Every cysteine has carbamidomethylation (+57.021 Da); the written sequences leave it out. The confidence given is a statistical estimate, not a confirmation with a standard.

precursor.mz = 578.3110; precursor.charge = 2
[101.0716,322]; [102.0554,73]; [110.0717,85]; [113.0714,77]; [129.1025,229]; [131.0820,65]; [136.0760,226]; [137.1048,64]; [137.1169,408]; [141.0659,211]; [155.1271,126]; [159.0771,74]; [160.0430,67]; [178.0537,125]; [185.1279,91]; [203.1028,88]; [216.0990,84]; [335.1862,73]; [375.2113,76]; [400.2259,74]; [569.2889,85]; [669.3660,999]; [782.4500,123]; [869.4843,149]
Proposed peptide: GTQSLPTASASK[Label:13C(6)15N(2)]
P(correct): 0.99
Lower-ranked matches: none
Chemical formula: C41[13C]6H82N12[15N]2O19
Theoretical neutral mass: 1154.6023 Da
Mass error: +4.5 ppm
Matched intensity: 68%
Measured neutral mass: 1154.607 Da
Stretches of unproven order: G1-T2, P6-A8, S9-S11
Fragment matches: 101.07 is Q immonium | 131.08 is a(2) | 137.12 is y(1)-H2O | 141.07 is b(2)-H2O | 155.13 is y(1) | 159.08 is b(2) | 216.10 is internal QS | 335.19 is y(7)^2 | 400.23 is y(4) | 669.37 is y(7) | 782.45 is y(8) | 869.48 is y(9)

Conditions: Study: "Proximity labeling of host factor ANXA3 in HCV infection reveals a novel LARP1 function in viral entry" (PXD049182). Recorded for this sample: organism: Homo sapiens; hepatitis C virus; strain: Huh7.5; material: cell lysate streptavidin pull-down; extract: biotinylated proteins, streptavidin enrichment, in-gel trypsin digest. Proteins were cut into peptides with trypsin. Peptides were fragmented with HCD and the spectra were recorded on Q Exactive.